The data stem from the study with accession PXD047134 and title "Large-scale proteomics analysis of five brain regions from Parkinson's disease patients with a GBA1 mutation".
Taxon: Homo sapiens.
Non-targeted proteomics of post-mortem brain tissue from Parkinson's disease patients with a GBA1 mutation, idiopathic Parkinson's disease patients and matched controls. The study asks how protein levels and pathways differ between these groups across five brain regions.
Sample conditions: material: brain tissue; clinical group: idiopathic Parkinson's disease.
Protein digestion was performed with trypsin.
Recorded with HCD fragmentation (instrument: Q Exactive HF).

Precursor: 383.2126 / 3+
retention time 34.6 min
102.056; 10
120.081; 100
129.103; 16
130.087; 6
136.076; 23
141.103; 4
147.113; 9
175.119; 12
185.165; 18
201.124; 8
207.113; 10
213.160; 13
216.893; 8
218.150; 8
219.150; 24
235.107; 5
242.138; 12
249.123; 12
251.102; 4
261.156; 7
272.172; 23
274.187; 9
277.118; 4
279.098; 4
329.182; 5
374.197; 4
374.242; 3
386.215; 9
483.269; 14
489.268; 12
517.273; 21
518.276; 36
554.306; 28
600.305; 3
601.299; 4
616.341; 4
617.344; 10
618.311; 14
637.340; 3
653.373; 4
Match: KLTSEEIEAK - about even
Explained peaks: imm(E) (102.056); y1-H2O+ (129.103); y1-NH3+ (130.087); y1+ (147.113); y2-NH3+ (201.124); y2+ (218.150); y3-H2O+ (329.182)
Probable second peptide in the scan: IVAPPGGR/2 at m/z 383.73, with y1+ (175.119); b2+ (213.160); y4+ (386.215); y5+ (483.269); y6+ (554.306); y7+ (653.373)